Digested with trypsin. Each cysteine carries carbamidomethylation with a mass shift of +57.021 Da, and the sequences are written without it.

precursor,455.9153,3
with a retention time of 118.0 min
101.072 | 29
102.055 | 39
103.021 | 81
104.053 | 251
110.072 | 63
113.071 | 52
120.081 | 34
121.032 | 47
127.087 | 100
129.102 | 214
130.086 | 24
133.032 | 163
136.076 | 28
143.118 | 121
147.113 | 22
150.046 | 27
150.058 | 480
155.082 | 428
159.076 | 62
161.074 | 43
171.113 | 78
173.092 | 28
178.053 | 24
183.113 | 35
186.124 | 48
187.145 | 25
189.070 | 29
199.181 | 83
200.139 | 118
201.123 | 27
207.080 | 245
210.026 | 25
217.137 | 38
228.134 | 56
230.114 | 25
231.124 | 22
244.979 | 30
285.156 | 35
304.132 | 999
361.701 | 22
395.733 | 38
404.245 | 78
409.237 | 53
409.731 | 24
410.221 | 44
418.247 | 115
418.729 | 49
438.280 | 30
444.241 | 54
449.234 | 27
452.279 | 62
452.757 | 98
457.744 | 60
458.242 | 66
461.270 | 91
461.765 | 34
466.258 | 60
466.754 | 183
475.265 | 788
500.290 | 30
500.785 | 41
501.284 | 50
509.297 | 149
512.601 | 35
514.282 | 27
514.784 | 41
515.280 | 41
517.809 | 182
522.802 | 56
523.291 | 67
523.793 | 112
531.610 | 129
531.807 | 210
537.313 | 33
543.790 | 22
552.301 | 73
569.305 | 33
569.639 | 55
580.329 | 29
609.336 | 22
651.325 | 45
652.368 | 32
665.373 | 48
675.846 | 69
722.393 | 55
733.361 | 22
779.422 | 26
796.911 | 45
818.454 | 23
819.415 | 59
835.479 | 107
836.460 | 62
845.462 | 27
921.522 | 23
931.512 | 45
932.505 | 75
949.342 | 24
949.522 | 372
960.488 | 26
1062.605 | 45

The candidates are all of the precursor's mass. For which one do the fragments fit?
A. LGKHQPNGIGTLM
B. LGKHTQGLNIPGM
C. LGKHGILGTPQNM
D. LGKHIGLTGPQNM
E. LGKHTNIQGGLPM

B, i.e. LGKHTQGLNIPGM. b and y ions matched in the spectrum: 3 for A, 15 for B, 2 for C, 2 for D and 5 for E.

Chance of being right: 99%
Assigned peaks: 304.132 -> y3 | 475.265 -> b9++ | 150.058 -> y1 | 155.082 -> internal-PG | 949.522 -> b9 | 104.053 -> Imm-M | 207.080 -> y2 | 531.807 -> b10++ | 466.754 -> b9-NH3++ | 143.118 -> a2 | 200.139 -> internal-LN-CO | 418.247 -> b8++ | 835.479 -> b8 | 127.087 -> internal-PG-CO | 171.113 -> b2 | 523.291 -> b10-NH3++ | 110.072 -> Imm-H | 466.258 -> b9-H2O++ | 522.802 -> b10-H2O++ | 228.134 -> internal-LN | 722.393 -> b7 | 409.237 -> b8-H2O++ | 186.124 -> internal-GK | 665.373 -> b6 | 1062.605 -> b10 | 931.512 -> b9-H2O | 285.156 -> internal-GLN | 537.313 -> b5 | 189.070 -> y2-H2O | 580.329 -> b11++ | 101.072 -> Imm-Q | 230.114 -> internal-TQ | 409.731 -> b8-NH3++ | 921.522 -> a9 | 818.454 -> b8-NH3 | 361.701 -> b7++